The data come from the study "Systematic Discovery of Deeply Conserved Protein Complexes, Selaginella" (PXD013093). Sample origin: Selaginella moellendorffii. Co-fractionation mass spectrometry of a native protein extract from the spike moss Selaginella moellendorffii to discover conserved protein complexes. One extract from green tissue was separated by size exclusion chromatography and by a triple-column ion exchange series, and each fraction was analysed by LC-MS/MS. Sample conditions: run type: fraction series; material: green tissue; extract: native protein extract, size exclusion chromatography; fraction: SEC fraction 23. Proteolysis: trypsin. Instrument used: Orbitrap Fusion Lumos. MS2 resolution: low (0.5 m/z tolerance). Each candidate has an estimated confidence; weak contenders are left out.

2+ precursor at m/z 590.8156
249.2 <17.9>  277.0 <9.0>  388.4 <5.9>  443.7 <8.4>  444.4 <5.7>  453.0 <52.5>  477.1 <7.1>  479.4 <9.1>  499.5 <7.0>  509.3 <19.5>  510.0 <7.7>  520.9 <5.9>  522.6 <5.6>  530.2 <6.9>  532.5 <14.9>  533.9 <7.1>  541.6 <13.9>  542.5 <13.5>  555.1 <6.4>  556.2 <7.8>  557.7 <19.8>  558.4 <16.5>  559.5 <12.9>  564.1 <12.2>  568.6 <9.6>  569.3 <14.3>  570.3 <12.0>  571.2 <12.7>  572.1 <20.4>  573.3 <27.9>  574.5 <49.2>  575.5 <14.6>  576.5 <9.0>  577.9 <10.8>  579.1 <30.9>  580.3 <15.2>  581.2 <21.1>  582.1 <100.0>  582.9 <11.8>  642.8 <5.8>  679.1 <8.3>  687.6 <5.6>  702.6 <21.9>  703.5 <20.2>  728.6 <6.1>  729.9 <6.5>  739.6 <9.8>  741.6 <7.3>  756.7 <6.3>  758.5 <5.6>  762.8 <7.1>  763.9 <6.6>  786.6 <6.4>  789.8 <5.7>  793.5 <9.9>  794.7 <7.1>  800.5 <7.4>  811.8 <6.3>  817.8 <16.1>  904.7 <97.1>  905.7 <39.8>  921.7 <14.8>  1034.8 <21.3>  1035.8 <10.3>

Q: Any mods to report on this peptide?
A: Negative.

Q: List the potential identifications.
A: YLSDKGEQIK [high]

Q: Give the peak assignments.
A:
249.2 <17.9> [n/a]  277.0 <9.0> [n/a]  388.4 <5.9> [y3]  443.7 <8.4> [n/a]  444.4 <5.7> [n/a]  453.0 <52.5> [y8^2+]  477.1 <7.1> [n/a]  479.4 <9.1> [b4]  499.5 <7.0> [y4-H2O]  509.3 <19.5> [n/a]  510.0 <7.7> [n/a]  520.9 <5.9> [n/a]  522.6 <5.6> [n/a]  530.2 <6.9> [n/a]  532.5 <14.9> [n/a]  533.9 <7.1> [n/a]  541.6 <13.9> [n/a]  542.5 <13.5> [n/a]  555.1 <6.4> [n/a]  556.2 <7.8> [n/a]  557.7 <19.8> [n/a]  558.4 <16.5> [n/a]  559.5 <12.9> [n/a]  564.1 <12.2> [n/a]  568.6 <9.6> [n/a]  569.3 <14.3> [n/a]  570.3 <12.0> [n/a]  571.2 <12.7> [n/a]  572.1 <20.4> [n/a]  573.3 <27.9> [n/a]  574.5 <49.2> [y5]  575.5 <14.6> [y5 M+1]  576.5 <9.0> [n/a]  577.9 <10.8> [n/a]  579.1 <30.9> [n/a]  580.3 <15.2> [n/a]  581.2 <21.1> [n/a]  582.1 <100.0> [prec-H2O^2+]  582.9 <11.8> [n/a]  642.8 <5.8> [n/a]  679.1 <8.3> [n/a]  687.6 <5.6> [n/a]  702.6 <21.9> [y6]  703.5 <20.2> [n/a]  728.6 <6.1> [n/a]  729.9 <6.5> [n/a]  739.6 <9.8> [n/a]  741.6 <7.3> [n/a]  756.7 <6.3> [n/a]  758.5 <5.6> [n/a]  762.8 <7.1> [n/a]  763.9 <6.6> [n/a]  786.6 <6.4> [n/a]  789.8 <5.7> [n/a]  793.5 <9.9> [b7]  794.7 <7.1> [n/a]  800.5 <7.4> [n/a]  811.8 <6.3> [n/a]  817.8 <16.1> [y7]  904.7 <97.1> [y8]  905.7 <39.8> [y8 M+1]  921.7 <14.8> [b8]  1034.8 <21.3> [b9]  1035.8 <10.3> [b9 M+1]

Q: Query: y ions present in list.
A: y3, y5, y6, y7 and y8.

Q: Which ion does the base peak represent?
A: The peak at m/z 582.1 belongs to prec-H2O^2+, i.e. the whole peptide after loss of water.

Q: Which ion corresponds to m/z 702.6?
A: Ion y6 is the peak at m/z 702.6: the last 6 residues (KGEQIK), charge 1+.

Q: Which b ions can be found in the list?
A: b4, b7, b8 and b9.